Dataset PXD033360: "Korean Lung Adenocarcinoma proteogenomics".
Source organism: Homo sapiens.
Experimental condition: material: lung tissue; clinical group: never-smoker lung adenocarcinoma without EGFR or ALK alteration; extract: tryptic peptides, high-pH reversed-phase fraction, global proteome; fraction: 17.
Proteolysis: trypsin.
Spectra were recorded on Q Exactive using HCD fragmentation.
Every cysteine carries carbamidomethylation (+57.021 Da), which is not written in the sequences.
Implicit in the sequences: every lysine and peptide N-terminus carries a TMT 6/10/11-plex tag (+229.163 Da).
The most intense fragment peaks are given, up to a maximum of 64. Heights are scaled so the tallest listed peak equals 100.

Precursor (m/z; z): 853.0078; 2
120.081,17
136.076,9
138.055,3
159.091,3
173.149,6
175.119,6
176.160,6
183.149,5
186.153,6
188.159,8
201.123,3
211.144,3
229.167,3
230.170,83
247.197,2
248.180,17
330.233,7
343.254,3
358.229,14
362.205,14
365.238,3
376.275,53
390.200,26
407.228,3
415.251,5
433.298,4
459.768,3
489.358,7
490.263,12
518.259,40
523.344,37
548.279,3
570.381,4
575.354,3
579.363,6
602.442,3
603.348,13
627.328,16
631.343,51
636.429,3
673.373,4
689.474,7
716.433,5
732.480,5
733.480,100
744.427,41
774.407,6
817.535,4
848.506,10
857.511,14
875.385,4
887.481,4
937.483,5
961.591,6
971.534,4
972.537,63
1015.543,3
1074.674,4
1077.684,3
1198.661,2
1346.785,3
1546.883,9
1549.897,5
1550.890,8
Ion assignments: y1 (376.275), y2 (523.344), y3 (636.429), y4 (733.480), y5 (848.506), y6 (961.591), y7 (1074.674), b1 (390.200), b2 (518.259), b3 (631.343), b4 (744.427), b5 (857.511), b6 (972.537), a1 (362.205), a2 (490.263), a3 (603.348), a4 (716.433), internal PI-CO (183.149), internal PI (211.144), immonium F (120.081), cleaved tag (230.170)
Candidate sequences:
  CQLILDPIFK 0.99
Mods: only the fixed ones
Precursor mass error: -2.3 ppm
Matched intensity: 72%
Backbone bonds with an ion: 9 of 9
Species: Homo sapiens
Neutral mass: 1704.001 Da
Stretches of unproven order: none